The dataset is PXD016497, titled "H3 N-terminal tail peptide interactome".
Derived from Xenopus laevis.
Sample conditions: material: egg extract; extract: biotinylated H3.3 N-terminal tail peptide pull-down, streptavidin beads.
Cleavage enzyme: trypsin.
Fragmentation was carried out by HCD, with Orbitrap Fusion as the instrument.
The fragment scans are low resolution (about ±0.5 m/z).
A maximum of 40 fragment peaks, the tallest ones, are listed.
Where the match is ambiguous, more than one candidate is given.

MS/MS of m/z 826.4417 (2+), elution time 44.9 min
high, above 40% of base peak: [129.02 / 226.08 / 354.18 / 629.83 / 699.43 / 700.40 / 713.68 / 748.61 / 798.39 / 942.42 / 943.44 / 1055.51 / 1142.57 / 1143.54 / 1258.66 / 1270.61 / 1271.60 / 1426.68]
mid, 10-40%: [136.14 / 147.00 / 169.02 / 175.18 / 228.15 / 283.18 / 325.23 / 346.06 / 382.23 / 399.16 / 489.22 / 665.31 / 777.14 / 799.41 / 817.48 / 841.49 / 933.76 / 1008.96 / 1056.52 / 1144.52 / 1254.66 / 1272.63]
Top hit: VGPQQSINEPLGSGLR [99%]
PTMs: none; Molecular formula: C70H118N22O24; Mass error: -0.1 ppm; Share of listed intensity explained: 57%; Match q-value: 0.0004; Precursor neutral mass: 1650.869 Da
What each peak is: 129.02 (a2), 175.18 (y1), 226.08 (a3), 354.18 (a4), 382.23 (b4), 489.22 (y5), 699.43 (y7), 700.40 (y7 isotope), 748.61 (y14 2+), 777.14 (y15 2+), 817.48 (precursor-H2O 2+), 942.42 (y9), 943.44 (y9 isotope), 1055.51 (y10), 1056.52 (y10 isotope), 1142.57 (y11), 1143.54 (y11 isotope), 1270.61 (y12), 1271.60 (y12 isotope)